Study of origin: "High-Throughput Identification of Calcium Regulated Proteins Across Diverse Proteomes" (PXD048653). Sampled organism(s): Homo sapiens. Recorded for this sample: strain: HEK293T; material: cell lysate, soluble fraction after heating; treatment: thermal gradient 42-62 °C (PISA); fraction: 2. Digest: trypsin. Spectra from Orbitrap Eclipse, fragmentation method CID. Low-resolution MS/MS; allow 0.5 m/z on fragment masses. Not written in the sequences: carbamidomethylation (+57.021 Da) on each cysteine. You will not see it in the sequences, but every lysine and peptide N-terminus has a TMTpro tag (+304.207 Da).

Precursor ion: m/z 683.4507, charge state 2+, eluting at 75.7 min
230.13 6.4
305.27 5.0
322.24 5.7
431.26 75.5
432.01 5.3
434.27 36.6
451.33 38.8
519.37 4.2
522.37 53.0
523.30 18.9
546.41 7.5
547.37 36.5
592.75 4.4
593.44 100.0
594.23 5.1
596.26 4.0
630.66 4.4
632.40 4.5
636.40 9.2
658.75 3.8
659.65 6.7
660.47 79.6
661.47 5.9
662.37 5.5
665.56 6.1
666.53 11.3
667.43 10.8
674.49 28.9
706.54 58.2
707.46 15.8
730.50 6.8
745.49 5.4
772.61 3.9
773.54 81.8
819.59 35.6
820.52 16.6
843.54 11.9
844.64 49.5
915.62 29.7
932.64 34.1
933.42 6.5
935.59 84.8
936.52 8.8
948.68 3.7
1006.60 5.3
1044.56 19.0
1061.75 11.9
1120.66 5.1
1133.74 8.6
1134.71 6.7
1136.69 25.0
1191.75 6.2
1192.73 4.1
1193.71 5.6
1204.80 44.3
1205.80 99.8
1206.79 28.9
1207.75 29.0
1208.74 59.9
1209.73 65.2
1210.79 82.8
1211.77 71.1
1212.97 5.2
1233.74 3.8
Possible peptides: {"ELLIAAK": "possible", "EILLAAK": "possible"}
Observed mass: 1364.887 Da
What each peak is, taking the likeliest candidate: b1 at 434.27, y1 at 451.33, a2 at 519.37, y2 at 522.37, y2 13C at 523.30, b2 at 547.37, y3 at 593.44, a3 at 632.40, b3 at 660.47, b3 13C at 661.47, prec-18^2+ at 674.49, y4 at 706.54, y4 13C at 707.46, a4 at 745.49, b4 at 773.54, y5 at 819.59, y5 13C at 820.52, b5 at 844.64, b6 at 915.62, y6 at 932.64